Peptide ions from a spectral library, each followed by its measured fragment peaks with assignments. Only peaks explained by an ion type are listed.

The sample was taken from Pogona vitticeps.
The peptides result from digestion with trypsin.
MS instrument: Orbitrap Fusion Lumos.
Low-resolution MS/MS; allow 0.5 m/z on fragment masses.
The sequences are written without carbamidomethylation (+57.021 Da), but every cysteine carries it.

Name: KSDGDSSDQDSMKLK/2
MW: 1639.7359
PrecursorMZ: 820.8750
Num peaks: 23
260.15 27 y2
331.25 13 b3
388.28 14 y3 or b4
503.36 24 b5
606.46 31 y5
748.08 86 b14++ or y14-H2O++
756.68 53 y14++
792.36 36 b8
811.69 66 precursor-H2O++
849.53 28 y7
964.61 14 y8
1017.47 13 b10-H2O
1035.47 48 b10
1051.52 26 y9
1122.44 33 b11
1138.53 62 y10
1235.53 30 b12-H2O or y11-H2O
1253.51 100 y11 or b12
1310.60 45 y12
1381.59 36 b13
1425.69 33 y13
1494.70 16 b14
1512.68 71 y14
Chance of being right: 0.99